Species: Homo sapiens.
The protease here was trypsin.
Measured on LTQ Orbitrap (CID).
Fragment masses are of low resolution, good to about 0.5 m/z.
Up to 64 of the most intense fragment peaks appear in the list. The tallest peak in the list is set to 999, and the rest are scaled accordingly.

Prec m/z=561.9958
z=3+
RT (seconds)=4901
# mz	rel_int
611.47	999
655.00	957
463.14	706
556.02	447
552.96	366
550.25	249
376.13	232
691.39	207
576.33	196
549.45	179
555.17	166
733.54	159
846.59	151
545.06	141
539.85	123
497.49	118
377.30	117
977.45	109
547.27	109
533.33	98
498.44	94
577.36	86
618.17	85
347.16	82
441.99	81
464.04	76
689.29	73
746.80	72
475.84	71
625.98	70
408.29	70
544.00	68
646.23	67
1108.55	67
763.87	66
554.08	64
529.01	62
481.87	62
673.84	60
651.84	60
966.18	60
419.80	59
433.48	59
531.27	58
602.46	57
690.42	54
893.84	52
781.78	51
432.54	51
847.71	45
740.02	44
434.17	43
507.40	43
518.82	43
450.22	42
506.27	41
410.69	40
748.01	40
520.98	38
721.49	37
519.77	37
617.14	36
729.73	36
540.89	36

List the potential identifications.
(+229.16)-LFSGVLM(+15.99)DLSK(+229.16), secure

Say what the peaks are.
y1 at 376.13, y5^2 at 419.80, y2 at 463.14, y2 isotope at 464.04, b7^2 at 497.49, a3 at 549.45, b8^2 at 555.17, parent-18^3 at 556.02, y3 at 576.33, b9^2 at 611.47, b10^2 at 655.00, y4 at 691.39, b5 at 733.54, b6 at 846.59, b6 isotope at 847.71, b8 at 1108.55

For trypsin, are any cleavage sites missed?
None were missed.

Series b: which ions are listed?
b5, b6, b7, b8, b9 and b10.

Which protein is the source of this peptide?
PWWP domain-containing protein 2A (PWWP2A, Q96N64), residues 184 to 194.

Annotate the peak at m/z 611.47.
m/z 611.47 is assigned as b9^2, that is, the first 9 residues (LFSGVLMDL), charge 2+.